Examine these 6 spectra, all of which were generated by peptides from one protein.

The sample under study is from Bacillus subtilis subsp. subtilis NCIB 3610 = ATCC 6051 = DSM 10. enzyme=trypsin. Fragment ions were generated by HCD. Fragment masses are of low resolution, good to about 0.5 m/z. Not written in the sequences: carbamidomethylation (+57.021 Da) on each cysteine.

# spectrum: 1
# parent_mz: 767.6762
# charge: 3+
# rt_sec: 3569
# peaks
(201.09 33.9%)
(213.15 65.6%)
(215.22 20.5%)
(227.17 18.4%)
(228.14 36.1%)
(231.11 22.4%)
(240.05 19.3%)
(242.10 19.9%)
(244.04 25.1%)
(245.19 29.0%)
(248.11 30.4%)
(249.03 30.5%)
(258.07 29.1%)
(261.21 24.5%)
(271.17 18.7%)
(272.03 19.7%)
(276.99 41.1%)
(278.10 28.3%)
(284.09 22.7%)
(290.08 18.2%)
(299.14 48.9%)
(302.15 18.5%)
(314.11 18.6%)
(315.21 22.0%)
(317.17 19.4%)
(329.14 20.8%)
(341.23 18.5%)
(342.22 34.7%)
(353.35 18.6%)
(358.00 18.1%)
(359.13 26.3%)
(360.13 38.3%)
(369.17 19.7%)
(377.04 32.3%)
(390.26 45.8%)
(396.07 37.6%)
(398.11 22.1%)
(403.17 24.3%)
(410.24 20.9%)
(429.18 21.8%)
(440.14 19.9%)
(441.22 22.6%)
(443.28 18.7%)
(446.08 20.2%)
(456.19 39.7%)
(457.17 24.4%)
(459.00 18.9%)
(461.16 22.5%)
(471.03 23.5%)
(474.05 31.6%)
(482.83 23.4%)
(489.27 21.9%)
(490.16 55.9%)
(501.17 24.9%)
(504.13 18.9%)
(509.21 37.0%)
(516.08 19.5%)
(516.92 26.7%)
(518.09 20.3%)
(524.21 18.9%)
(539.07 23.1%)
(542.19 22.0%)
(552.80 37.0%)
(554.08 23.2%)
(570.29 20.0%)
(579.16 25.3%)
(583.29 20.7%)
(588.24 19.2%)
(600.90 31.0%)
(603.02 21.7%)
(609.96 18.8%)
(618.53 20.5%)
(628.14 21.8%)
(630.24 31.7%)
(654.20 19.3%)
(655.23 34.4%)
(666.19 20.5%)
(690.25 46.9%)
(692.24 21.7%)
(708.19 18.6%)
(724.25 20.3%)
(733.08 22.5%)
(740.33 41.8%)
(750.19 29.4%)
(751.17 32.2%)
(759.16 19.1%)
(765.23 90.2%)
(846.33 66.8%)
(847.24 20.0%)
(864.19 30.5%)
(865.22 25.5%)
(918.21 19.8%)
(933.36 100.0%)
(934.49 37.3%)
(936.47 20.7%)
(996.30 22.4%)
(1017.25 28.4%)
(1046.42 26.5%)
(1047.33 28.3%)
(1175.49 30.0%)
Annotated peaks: 248.11 -> y2 | 377.04 -> y3 | 490.16 -> y4 | 708.19 -> y6 | 765.23 -> y7 | 864.19 -> y8 | 692.24 -> y12(2+) | 936.47 -> y17(2+) | 228.14 -> b2 | 299.14 -> b3 | 501.17 -> b5 | 630.24 -> b6 | 918.21 -> b9 | 1017.25 -> b10 | 509.21 -> b10(2+) | 359.13 -> y3-H2O | 271.17 -> a3
Likeliest peptide: INAMAEACGVECMVGSMIETK, probability 99%

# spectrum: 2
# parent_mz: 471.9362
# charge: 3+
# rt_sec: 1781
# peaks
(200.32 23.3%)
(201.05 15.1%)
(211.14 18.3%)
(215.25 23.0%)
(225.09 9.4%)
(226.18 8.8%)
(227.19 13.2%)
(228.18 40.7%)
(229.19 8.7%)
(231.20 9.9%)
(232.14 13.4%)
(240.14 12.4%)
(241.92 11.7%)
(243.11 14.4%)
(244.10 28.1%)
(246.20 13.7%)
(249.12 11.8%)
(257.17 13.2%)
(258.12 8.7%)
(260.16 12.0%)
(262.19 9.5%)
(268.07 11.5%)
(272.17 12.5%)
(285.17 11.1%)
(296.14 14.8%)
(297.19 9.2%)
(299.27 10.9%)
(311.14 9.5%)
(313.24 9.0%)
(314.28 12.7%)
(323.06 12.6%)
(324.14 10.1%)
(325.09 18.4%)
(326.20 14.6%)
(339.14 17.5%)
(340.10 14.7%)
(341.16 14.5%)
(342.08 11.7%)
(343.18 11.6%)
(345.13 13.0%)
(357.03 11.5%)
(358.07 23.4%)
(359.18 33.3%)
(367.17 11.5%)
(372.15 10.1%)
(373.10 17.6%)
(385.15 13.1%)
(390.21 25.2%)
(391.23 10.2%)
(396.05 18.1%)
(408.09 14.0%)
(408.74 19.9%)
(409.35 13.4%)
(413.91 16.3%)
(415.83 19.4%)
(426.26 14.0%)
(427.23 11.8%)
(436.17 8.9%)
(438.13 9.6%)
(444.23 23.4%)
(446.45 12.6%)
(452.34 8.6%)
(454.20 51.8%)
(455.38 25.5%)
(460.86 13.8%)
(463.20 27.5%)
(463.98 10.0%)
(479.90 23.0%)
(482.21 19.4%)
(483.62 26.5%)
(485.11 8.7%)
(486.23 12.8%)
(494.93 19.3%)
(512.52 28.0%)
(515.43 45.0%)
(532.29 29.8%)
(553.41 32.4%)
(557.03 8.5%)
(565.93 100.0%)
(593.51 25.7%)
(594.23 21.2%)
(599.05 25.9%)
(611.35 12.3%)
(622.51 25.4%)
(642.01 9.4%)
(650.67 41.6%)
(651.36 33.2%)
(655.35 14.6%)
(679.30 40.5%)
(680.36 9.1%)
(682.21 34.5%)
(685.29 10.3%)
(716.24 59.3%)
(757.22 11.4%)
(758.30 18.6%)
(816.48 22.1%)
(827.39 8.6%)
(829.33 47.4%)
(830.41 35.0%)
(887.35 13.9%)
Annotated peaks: 390.21 -> y3 | 532.29 -> y5 | 679.30 -> y6 | 816.48 -> y7 | 408.74 -> y7(2+) | 887.35 -> y8 | 479.90 -> y9(2+) | 515.43 -> y10(2+) | 565.93 -> y11(2+) | 622.51 -> y12(2+) | 650.67 -> y13(2+) | 385.15 -> b4 | 359.18 -> b8-H2O(2+) | 444.23 -> y8(2+) or y4-NH3 | 680.36 -> y6 iso1
Likeliest peptide: LGITAAAHFAASKR, probability 99%

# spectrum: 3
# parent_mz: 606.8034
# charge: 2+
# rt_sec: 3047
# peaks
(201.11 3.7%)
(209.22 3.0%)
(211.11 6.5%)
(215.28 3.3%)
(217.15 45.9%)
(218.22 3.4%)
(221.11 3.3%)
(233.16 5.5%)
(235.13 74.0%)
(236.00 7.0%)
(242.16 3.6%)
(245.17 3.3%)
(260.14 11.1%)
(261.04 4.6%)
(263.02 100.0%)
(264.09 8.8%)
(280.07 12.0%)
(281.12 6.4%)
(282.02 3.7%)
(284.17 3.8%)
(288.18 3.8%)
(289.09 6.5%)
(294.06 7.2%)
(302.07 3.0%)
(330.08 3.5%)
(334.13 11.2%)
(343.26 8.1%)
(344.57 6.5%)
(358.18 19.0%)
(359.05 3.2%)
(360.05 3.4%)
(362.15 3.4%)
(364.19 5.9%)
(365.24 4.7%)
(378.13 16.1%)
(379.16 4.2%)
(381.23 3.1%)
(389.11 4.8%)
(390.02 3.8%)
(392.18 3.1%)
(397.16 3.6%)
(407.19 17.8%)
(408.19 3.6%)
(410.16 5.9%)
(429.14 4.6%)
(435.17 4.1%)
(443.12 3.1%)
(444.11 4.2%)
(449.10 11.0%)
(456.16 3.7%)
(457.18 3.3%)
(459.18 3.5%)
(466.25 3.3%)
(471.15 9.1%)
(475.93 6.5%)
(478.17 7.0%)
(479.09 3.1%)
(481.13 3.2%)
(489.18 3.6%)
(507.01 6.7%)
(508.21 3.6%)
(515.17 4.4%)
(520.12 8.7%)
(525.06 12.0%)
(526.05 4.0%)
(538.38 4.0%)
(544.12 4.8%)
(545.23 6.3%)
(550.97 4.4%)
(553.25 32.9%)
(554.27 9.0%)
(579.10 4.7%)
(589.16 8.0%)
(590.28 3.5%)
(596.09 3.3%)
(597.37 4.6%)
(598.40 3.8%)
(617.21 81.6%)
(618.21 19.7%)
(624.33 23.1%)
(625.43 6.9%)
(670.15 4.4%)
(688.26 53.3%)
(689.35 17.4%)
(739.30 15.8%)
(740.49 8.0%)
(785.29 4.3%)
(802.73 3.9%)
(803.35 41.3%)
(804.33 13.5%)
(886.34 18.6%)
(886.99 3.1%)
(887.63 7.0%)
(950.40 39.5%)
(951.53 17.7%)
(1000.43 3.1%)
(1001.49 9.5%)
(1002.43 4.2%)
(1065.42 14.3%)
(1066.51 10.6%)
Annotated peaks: 260.14 -> y2 | 407.19 -> y3 | 520.12 -> y4 | 617.21 -> y5 | 688.26 -> y6 | 803.35 -> y7 | 950.40 -> y8 | 1065.42 -> y9 | 263.02 -> b2 | 410.16 -> b3 | 525.06 -> b4 | 596.09 -> b5 | 389.11 -> y3-H2O | 785.29 -> y7-H2O | 507.01 -> b4-H2O | 235.13 -> a2 | 408.19 -> y3 iso1 | 526.05 -> b4 iso1 | 618.21 -> y5 iso1 | 689.35 -> y6 iso1 | 804.33 -> y7 iso1 | 951.53 -> y8 iso1 | 1066.51 -> y9 iso1
Likeliest peptide: FDFDAPLM[+15.9949]LK, probability 99%

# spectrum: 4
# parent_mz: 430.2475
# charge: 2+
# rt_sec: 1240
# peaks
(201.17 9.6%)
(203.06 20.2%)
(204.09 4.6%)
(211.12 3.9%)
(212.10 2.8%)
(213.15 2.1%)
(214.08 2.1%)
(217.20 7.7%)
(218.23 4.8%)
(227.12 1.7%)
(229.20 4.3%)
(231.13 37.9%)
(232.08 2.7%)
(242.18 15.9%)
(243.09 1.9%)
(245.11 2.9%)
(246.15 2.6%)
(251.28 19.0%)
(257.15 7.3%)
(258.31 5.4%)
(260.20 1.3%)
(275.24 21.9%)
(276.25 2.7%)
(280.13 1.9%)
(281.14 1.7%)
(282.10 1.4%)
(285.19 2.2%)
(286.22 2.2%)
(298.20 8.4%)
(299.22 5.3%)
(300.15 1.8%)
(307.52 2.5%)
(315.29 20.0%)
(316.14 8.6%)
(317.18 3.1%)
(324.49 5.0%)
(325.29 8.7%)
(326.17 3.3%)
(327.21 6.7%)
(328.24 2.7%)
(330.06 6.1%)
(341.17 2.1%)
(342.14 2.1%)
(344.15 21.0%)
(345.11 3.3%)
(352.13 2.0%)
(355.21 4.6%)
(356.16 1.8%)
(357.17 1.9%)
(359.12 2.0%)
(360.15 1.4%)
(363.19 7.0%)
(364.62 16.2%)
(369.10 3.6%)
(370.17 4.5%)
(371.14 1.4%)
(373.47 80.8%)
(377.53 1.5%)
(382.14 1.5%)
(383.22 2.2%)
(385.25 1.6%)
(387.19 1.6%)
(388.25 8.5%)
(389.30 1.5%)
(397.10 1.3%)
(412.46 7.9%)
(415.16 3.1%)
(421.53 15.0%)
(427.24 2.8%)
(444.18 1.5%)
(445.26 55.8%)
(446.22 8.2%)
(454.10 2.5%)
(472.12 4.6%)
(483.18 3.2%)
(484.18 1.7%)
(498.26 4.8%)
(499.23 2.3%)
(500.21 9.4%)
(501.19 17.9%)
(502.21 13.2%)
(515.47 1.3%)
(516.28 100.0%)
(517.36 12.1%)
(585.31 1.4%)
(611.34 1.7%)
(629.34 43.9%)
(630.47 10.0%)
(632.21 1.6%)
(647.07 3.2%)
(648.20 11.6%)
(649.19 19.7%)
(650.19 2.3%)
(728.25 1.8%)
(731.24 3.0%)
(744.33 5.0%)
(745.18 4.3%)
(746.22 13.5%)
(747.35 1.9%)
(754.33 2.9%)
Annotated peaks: 275.24 -> y2 | 388.25 -> y3 | 445.26 -> y4 | 516.28 -> y5 | 629.34 -> y6 | 315.29 -> y6(2+) | 744.33 -> y7 | 231.13 -> b2 | 344.15 -> b3 | 415.16 -> b4 | 472.12 -> b5 | 257.15 -> y2-H2O | 454.10 -> b5-H2O | 203.06 -> a2 | 389.30 -> y3 iso1 | 446.22 -> y4 iso1 | 517.36 -> y5 iso1 | 630.47 -> y6 iso1
Likeliest peptide: DDLAGLKK, probability 99%

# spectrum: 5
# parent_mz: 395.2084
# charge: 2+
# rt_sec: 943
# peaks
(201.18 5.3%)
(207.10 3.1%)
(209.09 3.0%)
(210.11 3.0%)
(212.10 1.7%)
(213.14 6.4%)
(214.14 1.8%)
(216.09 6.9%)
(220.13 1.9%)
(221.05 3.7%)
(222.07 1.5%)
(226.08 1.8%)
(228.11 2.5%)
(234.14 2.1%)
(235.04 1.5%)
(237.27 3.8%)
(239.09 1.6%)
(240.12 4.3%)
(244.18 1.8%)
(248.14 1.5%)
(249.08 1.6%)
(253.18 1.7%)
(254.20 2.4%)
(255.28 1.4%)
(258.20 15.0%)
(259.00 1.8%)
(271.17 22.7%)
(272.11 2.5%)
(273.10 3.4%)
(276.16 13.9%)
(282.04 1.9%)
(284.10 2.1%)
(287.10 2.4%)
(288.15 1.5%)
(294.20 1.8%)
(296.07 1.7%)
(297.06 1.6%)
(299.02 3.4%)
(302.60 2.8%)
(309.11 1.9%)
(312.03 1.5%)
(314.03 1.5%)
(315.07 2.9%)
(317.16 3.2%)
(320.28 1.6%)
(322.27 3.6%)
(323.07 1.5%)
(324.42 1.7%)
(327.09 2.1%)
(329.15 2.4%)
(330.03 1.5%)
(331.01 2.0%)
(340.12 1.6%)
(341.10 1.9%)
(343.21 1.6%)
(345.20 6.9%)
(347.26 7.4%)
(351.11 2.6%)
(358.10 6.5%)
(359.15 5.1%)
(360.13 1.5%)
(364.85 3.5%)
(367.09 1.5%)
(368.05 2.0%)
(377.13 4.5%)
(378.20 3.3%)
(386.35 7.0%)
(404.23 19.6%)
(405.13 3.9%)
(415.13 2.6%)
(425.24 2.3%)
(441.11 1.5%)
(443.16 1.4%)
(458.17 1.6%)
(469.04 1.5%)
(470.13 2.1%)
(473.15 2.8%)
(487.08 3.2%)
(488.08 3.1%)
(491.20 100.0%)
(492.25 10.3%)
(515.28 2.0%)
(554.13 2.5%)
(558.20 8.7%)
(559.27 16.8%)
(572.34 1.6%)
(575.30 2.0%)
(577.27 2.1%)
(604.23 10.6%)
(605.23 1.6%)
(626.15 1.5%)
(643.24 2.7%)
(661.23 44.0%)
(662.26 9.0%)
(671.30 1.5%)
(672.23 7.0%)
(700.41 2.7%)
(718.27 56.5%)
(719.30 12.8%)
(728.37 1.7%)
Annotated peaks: 276.16 -> y2 | 347.26 -> y3 | 404.23 -> y4 | 491.20 -> y5 | 604.23 -> y6 | 661.23 -> y7 | 718.27 -> y8 | 299.02 -> b4 | 258.20 -> y2-H2O | 700.41 -> y8-H2O | 425.24 -> b6-H2O | 271.17 -> a4 | 405.13 -> y4 iso1 | 492.25 -> y5 iso1 | 605.23 -> y6 iso1 | 662.26 -> y7 iso1 | 719.30 -> y8 iso1
Likeliest peptide: AGGISGAEK, probability 99%

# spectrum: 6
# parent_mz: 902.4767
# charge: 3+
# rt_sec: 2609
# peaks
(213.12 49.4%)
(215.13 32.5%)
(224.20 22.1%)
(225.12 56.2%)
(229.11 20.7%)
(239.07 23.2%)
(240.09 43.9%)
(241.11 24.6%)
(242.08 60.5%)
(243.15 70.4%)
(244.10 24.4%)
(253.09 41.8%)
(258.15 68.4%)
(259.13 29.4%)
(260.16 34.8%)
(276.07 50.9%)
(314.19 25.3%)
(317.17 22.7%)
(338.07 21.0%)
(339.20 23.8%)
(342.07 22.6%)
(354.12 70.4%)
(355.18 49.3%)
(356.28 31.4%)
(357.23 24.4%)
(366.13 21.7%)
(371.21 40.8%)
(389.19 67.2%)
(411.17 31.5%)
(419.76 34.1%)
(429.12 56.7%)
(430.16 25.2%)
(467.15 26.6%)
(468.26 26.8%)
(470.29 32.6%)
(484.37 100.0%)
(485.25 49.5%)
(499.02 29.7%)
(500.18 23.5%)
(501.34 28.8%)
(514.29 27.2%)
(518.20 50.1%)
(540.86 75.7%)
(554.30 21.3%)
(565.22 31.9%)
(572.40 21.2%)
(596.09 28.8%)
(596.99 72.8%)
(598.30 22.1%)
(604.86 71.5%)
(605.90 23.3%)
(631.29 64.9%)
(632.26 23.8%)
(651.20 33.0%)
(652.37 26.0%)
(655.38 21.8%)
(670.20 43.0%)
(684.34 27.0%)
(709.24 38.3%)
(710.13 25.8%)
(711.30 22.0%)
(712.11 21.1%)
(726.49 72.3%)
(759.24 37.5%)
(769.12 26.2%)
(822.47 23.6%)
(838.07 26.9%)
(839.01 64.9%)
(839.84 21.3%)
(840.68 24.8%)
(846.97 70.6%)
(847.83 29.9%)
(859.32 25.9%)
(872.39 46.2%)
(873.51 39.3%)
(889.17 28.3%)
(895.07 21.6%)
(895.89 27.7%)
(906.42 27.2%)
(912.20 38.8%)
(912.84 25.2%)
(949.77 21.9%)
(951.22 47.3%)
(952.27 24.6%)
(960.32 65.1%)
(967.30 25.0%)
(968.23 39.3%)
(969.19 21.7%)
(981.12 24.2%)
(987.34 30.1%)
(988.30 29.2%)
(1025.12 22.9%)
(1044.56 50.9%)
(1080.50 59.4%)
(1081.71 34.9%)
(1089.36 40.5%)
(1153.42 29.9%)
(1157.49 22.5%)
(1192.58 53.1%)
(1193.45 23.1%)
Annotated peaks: 317.17 -> y3 | 501.34 -> y5 | 859.32 -> y8 | 499.02 -> y9(2+) | 1192.58 -> y11 | 895.89 -> y16(2+) | 981.12 -> y18(2+) | 389.19 -> b3 | 1044.56 -> b10 | 1157.49 -> b11 | 260.16 -> y2 or b2 | 1193.45 -> y11 iso1
Likeliest peptide: KMEDAGLGIELVEQPVHKDDLAGLK, probability 98%

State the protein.
L-Ala-D/L-Glu epimerase (ykfB, O34508).

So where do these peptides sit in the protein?
KMEDAGLGIELVEQPVHKDDLAGLK (207-231), DDLAGLKK (225-232), AGGISGAEK (272-280), INAMAEACGVECMVGSMIETK (281-301), LGITAAAHFAASKR (302-315), FDFDAPLMLK (320-329).

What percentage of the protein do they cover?
22% (80 of 366 residues).